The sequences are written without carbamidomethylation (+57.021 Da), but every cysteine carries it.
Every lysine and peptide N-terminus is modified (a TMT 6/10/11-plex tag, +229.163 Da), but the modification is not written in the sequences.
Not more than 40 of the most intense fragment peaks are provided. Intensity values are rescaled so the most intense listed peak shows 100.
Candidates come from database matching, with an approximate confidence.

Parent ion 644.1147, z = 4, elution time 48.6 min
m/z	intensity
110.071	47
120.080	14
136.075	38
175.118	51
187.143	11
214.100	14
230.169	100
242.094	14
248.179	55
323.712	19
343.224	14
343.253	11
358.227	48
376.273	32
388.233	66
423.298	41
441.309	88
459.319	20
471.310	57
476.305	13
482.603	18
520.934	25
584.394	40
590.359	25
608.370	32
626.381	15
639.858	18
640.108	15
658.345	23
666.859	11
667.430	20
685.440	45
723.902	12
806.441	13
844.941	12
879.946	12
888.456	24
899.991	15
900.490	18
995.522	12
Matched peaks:
* 175.118 = y1 +R
* 323.712 = y3^2 +NK
* 388.233 = y4^2 +E
* 666.859 = y9^2
* 482.603 = y10^3 +L
* 844.941 = y12^2 +NE
* 888.456 = y13^2 +S
* 995.522 = y15^2 +TL
* 358.227 = b1 +Q
* 471.310 = b2 +L
* 584.394 = b3 +L
* 685.440 = b4 +T
* 899.991 = b14^2
* 658.345 = y9-17^2
* 879.946 = y13-17^2
* 667.430 = b4-18
* 639.858 = precursor-17^4
* 230.169 = cleaved tag
* 640.108 = precursor-17^4 13C
* 900.490 = b14^2 13C
Peptide: QLLTLSNELSQARDENKR 0.99
Molecular formula: C103[13C]8H191N31[15N]2O36; Monoisotopic mass: 2572.4339 Da; Precursor error: -1.6 ppm; Bond coverage: 11 of 17; Protein: Ezrin (Ezr, P26040); Taxon: Mus musculus; Residues whose order the peaks leave open: N7-E8, S10-D14, N16-K17

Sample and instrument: Material from Mus musculus was analysed. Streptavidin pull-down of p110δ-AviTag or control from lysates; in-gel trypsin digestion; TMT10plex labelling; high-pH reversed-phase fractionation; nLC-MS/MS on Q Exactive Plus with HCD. Recorded for this sample: material: CD4+ T cell blasts; extract: streptavidin affinity purification; mixed: p110δ-AviTag vs control pull-down, unstimulated vs TCR-stimulated. enzyme=trypsin. MS2 spectra: HCD, acquired on Q Exactive Plus.